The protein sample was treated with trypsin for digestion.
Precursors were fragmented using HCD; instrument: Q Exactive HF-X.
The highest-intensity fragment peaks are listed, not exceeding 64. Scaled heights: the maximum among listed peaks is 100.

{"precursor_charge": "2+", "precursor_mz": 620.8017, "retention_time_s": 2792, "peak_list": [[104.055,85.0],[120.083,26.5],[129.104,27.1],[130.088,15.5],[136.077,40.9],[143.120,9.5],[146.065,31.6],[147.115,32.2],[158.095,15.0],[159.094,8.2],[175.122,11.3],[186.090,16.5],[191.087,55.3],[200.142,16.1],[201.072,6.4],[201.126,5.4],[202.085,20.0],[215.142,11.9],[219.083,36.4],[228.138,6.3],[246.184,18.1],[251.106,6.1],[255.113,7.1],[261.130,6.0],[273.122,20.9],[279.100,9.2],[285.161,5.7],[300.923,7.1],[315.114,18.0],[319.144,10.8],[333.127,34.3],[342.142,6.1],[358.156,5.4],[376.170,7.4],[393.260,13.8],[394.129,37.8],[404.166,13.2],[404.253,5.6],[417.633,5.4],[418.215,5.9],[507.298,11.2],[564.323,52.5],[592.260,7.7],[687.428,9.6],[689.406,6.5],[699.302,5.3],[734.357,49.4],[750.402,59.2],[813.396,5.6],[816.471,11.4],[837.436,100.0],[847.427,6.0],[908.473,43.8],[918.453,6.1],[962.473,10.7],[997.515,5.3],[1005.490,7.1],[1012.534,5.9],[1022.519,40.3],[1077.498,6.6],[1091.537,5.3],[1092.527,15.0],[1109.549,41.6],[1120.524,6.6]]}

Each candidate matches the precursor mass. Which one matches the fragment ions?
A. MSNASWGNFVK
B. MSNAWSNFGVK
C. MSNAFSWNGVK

MSNASWGNFVK, choice A. Totals of matched b and y ions: 12 for A, 10 for B and 9 for C.

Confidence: near certain, 99%
Fragment annotation:
mz,ion
104.055,imm M
120.083,imm F
129.104,y1-H2O
130.088,y1-NH3
147.115,y1
158.095,int NA-CO
159.094,imm W
186.090,int NA
191.087,a2
201.072,b2-H2O
202.085,int SN
219.083,b2
246.184,y2
255.113,int SNA-H2O
273.122,int SNA
315.114,b3-H2O
319.144,int GNF
333.127,b3
358.156,int WGN
376.170,a4
404.166,b4
418.215,int GNFV
507.298,y4
564.323,y5
750.402,y6
837.436,y7
908.473,y8
1005.490,y9-NH3
1022.519,y9
1091.537,y10-H2O
1092.527,y10-NH3
1109.549,y10
Another precursor seems to contribute: YDDLPEDAFR, charge 2, m/z 620.79; its peaks: y1 175.122, b2 279.100, b3 394.129, y6 734.357, y8 962.473, y9 1077.498